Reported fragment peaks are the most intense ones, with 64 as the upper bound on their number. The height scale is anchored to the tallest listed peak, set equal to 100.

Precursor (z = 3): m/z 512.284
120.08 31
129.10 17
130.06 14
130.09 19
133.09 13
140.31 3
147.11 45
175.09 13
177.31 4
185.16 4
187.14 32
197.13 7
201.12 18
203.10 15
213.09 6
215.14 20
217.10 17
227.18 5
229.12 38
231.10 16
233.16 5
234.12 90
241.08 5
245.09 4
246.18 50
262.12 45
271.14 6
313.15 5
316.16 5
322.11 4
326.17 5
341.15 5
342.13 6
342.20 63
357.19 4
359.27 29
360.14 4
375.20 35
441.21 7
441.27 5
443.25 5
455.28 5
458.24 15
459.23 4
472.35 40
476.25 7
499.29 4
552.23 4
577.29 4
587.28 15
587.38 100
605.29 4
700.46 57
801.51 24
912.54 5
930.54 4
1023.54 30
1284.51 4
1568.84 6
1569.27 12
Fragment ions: 120.08 -> imm F, 129.10 -> y1-18, 130.09 -> y1-17, 147.11 -> y1, 187.14 -> internal LT-28, 197.13 -> internal LT-18, 201.12 -> internal LD-28, 203.10 -> internal TE-28, 213.09 -> internal TE-18, 215.14 -> internal LT, 227.18 -> internal LL, 229.12 -> internal LD, 231.10 -> internal TE, 234.12 -> a2, 245.09 -> b2-17, 246.18 -> y2, 262.12 -> b2, 342.20 -> internal LDL, 359.27 -> y3, 360.14 -> internal TEE, 375.20 -> b3, 441.27 -> internal DLLV, 443.25 -> internal TLDL, 458.24 -> b4-18, 459.23 -> b4-17, 472.35 -> y4, 476.25 -> b4, 577.29 -> a5, 587.28 -> b5-18, 587.38 -> y5, 605.29 -> b5, 700.46 -> y6, 801.51 -> y7, 912.54 -> y8-18
First choice: NFLTEETLDLLVK (prob. 99%)
Chemical formula: C70H115N15O23; Monoisotopic mass: 1533.8290 Da; Explained intensity: 82%; Cleavages seen: 11 of 12; Stretches of unproven order: N1-F2

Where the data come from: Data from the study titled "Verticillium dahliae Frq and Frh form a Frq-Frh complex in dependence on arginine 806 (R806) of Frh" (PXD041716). Source organism: Verticillium dahliae JR2. The study tests whether the clock proteins Frq and Frh of the plant pathogenic fungus Verticillium dahliae form a complex, and whether this depends on arginine 806 of Frh. GFP pull-downs from strains expressing Frh-GFP or Frh(R806H)-GFP were compared with a wild-type control carrying free GFP, in three biological replicates. Sample details: strain: JR2; material: mycelium; medium: simulated xylem medium; time: 2 days; extract: GFP pull-down eluate. The proteins underwent trypsin digestion. Source instrument: Q Exactive HF. Peaks come from MaxQuant's processed lists, in which most multiply charged fragments are given as 1+.